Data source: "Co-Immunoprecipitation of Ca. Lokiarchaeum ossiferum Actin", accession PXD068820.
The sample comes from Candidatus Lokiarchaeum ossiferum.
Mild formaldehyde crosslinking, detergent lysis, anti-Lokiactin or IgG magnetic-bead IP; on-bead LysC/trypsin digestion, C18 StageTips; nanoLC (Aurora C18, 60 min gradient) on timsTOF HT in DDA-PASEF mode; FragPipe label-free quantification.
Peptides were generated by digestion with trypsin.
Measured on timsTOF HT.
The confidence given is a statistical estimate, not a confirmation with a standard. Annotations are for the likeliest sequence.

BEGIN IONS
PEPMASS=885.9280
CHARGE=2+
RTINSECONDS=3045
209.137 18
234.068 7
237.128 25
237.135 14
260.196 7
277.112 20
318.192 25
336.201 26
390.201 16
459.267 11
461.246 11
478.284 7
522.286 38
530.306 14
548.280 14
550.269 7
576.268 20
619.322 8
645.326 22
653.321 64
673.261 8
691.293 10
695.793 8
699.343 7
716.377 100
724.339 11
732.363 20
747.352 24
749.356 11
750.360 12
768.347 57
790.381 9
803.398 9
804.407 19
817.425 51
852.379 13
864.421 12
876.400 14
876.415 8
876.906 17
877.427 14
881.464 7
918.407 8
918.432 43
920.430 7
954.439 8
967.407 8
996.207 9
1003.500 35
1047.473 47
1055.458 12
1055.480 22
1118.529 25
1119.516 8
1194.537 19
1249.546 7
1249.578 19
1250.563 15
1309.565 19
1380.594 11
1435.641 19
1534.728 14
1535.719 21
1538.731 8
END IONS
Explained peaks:
a2: 209.137
b2: 237.135
y2: 260.196
b3-H2O: 318.192
b3: 336.201
b4: 522.286
y4: 548.280
y5: 619.322
b5: 653.321
y6-NH3: 699.343
y6: 716.377
b6: 768.347
y7: 817.425
parent-H2O(2+): 876.906
parent-NH3(2+): 877.427
b7: 954.439
y8: 1003.500
b8: 1055.480
y9: 1118.529
y10: 1249.578
y11: 1435.641
y12: 1534.728
y12 iso1: 1535.719
Hits:
1. HVVWMDWTPAC(cam)QLK - 99%
Calculated monoisotopic mass: 1769.8382 Da; Precursor error: +1.9 ppm; Cleavages seen: 10 of 13; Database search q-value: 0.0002; From protein: SCP2 domain-containing protein (NEF87_001315, A0ABY6HND2); Location: 117-130; Order not fixed by the main ion series: H1-V2, C11-Q12, L13-K14